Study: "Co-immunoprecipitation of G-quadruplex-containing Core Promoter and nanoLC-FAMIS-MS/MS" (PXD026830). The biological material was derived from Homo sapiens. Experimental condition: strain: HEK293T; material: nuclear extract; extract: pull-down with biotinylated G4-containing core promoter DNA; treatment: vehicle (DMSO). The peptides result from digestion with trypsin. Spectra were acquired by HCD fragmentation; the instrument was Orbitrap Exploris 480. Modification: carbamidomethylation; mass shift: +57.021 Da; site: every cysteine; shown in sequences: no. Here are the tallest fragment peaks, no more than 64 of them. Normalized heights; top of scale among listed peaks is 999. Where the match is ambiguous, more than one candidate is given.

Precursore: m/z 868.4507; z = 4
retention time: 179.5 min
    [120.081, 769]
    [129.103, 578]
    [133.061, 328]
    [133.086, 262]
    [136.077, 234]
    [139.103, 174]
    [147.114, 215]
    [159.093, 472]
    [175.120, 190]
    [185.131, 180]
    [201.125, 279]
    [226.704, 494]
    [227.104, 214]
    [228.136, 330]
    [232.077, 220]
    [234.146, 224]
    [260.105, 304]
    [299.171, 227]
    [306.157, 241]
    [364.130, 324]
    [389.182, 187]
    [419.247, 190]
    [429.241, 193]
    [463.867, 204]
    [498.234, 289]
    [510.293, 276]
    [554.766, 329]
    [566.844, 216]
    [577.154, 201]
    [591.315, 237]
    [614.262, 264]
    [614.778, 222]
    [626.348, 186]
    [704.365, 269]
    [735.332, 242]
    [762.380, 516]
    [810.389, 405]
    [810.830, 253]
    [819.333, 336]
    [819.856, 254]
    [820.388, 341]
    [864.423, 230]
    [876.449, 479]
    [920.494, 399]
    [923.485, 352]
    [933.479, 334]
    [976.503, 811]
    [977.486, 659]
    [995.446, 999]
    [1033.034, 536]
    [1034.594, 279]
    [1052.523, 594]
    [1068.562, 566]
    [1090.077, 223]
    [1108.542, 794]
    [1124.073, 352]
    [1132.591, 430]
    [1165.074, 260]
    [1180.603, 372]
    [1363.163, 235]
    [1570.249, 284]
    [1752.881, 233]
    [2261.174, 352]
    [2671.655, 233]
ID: FSADKVDTMIVQAISLLDDLDKELNNYIMR - good
Elemental formula: C152H248N38O50S2
Calculated mass: 3469.7473 Da
Share of listed intensity explained: 49%
Backbone bonds with an ion: 16 of 29
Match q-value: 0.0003
Source protein: Nucleolar protein 58 (NOP58, Q9Y2X3)
Protein positions: 153-182
Organism: Homo sapiens
Assigned peaks: 995.446 (b9) | 976.503 (y16^2+) | 1108.542 (b10) | 120.081 (imm. F) | 1052.523 (y8) | 1068.562 (y18^2+) | 1033.034 (y17^2+) | 762.380 (y12^2+) | 876.449 (y14^2+) | 1132.591 (y19^2+) | 810.389 (y6) | 1180.603 (y9) | 923.485 (y7) | 1124.073 (y19-NH3^2+) | 228.136 (internal VQ) | 554.766 (b10^2+) | 498.234 (b9^2+) | 201.125 (internal IS) | 306.157 (y2) | 136.077 (imm. Y) | 864.423 (b8) | 299.171 (internal VQA) | 175.120 (y1) | 419.247 (y3) | 185.131 (internal AI)